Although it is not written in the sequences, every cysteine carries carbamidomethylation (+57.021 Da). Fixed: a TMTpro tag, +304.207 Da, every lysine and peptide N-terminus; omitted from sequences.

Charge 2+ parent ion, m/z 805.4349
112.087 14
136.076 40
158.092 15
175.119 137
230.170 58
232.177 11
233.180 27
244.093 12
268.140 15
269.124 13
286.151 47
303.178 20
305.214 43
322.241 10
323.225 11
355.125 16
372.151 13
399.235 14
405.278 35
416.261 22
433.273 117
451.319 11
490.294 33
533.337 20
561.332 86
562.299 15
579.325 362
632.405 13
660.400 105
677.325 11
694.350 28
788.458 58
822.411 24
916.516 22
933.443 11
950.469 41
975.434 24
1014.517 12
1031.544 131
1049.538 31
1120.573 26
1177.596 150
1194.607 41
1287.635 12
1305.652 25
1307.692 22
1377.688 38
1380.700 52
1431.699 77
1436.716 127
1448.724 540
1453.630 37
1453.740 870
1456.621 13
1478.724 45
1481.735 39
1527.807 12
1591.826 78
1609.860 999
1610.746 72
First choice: QGAVQQDYLQR (confidence 0.99)
Intensity explained: 55% | Cleavages seen: 10 of 10 | Source protein: mannosyl-oligosaccharide glucosidase (MOGS, A0A9F2RFU4) | Species: Python bivittatus
Marked peaks: y1 175.12, y2 303.18, y3 416.26, y4 579.33, y5 694.35, y6 822.41, y7 950.47, y8 1049.54, y9 1120.57, y10 1177.60, b1 433.27, b2 490.29, b3 561.33, b4 660.40, b5 788.46, b6 916.52, b7 1031.54, b8 1194.61, b9 1307.69, y1-17 158.09, y2-17 286.15, y3-17 399.24, y4-17 562.30, y5-17 677.33, y7-17 933.44, b7-17 1014.52, a1 405.28, a3 533.34, a4 632.41, precursor 1609.86, internal QQD 372.15, imm. R-17 112.09, imm. Y 136.08, tag ion 305.21

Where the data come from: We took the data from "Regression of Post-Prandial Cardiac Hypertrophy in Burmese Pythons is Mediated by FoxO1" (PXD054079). Sample source (organism): Python bivittatus. Sample conditions: material: heart ventricle tissue; mixed: pooled feeding timepoints (TMT multiplex). Cleaved with trypsin. Mass spectrometer used: Q Exactive HF-X. Note that fragments of known charge are reported as if singly charged.